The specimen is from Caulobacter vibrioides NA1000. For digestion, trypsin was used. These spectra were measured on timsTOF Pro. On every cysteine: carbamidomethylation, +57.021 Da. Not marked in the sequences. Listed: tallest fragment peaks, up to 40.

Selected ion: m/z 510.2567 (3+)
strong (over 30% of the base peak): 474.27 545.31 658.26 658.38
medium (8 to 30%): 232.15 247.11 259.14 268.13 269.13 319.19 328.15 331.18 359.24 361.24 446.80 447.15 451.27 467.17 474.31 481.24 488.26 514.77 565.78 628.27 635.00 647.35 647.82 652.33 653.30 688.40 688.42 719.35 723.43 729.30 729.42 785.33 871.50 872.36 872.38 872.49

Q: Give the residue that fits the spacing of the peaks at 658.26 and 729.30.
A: The step is 71.04; alanine (A) has residue mass 71.04 and matches it.

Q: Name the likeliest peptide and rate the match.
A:
1) DEIGNEAAALADAIR (99%)

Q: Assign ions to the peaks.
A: 359.24 is y3+ | 474.27 is y4+ | 545.31 is y5+ | 658.26 is b6+ | 658.38 is y6+ | 729.30 is b7+ | 729.42 is y7+ | 871.50 is y9+

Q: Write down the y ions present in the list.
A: y3, y4, y5, y6, y7 and y9.

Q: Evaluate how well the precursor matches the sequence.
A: m/z calculated: 510.2582. Resulting error: -3.0 ppm.